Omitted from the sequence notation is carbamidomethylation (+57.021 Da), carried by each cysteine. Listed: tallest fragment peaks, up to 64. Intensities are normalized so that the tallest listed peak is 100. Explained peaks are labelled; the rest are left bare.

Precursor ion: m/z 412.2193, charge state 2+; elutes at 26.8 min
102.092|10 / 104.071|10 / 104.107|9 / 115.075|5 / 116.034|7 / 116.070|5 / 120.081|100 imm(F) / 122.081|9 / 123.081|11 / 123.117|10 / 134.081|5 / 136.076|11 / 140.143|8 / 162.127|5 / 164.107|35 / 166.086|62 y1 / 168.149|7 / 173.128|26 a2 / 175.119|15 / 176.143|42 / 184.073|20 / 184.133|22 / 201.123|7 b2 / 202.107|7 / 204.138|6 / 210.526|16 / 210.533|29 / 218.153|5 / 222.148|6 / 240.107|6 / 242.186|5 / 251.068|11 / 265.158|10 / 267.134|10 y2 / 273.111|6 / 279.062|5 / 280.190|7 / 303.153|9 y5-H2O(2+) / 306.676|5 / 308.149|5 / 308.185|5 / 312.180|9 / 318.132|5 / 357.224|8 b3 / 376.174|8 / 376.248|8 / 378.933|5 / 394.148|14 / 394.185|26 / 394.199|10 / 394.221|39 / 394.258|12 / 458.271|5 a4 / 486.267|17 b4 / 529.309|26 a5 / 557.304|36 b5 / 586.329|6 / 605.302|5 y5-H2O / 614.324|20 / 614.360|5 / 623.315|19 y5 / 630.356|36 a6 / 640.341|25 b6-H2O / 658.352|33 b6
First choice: SLREATF (confidence 0.95)
Modified residues: none; Formula: C36H58N10O12; Precursor mass error: +0.6 ppm; Matched intensity: 44%; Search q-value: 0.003; Protein match: Apolipoprotein B (APOB, A0A8V0XV56); Protein positions: 2597-2603; Precursor neutral mass: 822.424 Da; Stretches of unproven order: S1-L2

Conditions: A palaeoproteomic workflow was tested on laboratory paint reconstructions (mock-ups with egg or animal glue binders and various pigments, sampled as large and small samples) and then applied to micro-samples from a 15th-century panel painting to identify proteinaceous binders and their species of origin. This run is the large sample from paint mock-up C. Protease: trypsin. Method used for fragmentation: HCD.